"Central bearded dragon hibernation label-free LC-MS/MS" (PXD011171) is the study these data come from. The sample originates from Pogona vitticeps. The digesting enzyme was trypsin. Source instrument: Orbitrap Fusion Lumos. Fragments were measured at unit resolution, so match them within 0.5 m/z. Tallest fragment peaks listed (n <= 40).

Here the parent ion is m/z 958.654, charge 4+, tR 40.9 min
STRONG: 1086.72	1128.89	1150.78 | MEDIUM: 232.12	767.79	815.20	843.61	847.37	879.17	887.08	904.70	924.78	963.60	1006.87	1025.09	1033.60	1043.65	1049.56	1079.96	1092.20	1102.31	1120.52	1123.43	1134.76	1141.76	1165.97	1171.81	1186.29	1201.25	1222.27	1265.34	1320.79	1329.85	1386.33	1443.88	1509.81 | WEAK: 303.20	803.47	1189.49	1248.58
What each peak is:
- y7, 803.47
- y11, 1248.58
- y16++, 847.37
- y21++, 1150.78
- y22++, 1186.29
- y24++, 1265.34
- y25++, 1329.85
- y25+++, 887.08
- y26++, 1386.33
- y26+++, 924.78
- y27++, 1443.88
- y29+++, 1049.56
- y31+++, 1134.76
- y33+++, 1201.25
- b2, 232.12
- b3, 303.20
- b7, 815.20
- y25-H2O++, 1320.79
- y17++ or b25+++, 904.70
- y19++ or y9, 1033.60
- y20++ or y10-H2O, 1102.31
- y10 or b20++, 1120.52
Proposed peptide: AC(cam)AQQQQMDLESAAPHQEDTGESAKSTEARPDDDD
Reliability: 99%
Monoisotopic mass: 3830.5868 Da
Backbone bonds with an ion: 14 of 34
Source protein: LBH domain-containing protein 2 (LBHD2, A0ABM5FBM6)
Position in protein: 84-118
Precursor neutral mass: 3830.587 Da
Order not shown by the fragments: A1-C2, S12-A13, P15-D19, T20-A24, K25-E28, A29-D35